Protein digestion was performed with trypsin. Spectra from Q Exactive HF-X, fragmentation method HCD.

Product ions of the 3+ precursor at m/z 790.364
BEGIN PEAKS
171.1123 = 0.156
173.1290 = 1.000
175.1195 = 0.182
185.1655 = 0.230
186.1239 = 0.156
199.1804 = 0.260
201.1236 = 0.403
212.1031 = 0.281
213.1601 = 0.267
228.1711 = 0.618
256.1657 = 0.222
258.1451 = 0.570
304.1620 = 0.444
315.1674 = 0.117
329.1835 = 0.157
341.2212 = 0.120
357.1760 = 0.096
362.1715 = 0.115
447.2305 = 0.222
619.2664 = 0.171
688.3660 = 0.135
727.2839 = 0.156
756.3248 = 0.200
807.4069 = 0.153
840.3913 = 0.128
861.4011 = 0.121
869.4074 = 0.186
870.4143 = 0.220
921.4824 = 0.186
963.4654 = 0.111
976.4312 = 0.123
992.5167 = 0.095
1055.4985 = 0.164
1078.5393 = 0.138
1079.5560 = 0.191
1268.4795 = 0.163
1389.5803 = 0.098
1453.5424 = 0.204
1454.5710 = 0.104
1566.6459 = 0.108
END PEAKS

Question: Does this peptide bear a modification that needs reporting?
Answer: Yes. To be listed: oxidation on M15.

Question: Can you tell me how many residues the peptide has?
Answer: Its length is 21 residues.

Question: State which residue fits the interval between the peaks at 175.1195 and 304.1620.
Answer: A difference of 129.0425 is observed; it matches glutamate (E), residue mass 129.0426.

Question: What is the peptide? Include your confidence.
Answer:
1. SLGAFDVLLNASDYM[Oxidation]HAEDER (secure)

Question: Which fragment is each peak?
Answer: 173.1290 -> a2; 258.1451 -> b3; 304.1620 -> y2; 201.1236 -> b2; 213.1601 -> int(VL); 185.1655 -> int(VL-CO); 1453.5424 -> y12; 756.3248 -> y6; 175.1195 -> y1; 619.2664 -> y5; 1268.4795 -> y10; 329.1835 -> b4; 171.1123 -> int(LG); 727.2839 -> y12²⁺; 362.1715 -> int(FDV); 1566.6459 -> y13

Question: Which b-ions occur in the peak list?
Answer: b2, b3 and b4.

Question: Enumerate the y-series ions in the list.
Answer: y1, y2, y5, y6, y10, y12 and y13.

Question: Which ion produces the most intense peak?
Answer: The peak at m/z 173.1290 is assigned to a2, which represents the first 2 residues (SL), charge 1+, minus CO.

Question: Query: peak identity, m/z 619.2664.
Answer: That's y5 at m/z 619.2664, in other words the last 5 residues (AEDER), charge 1+.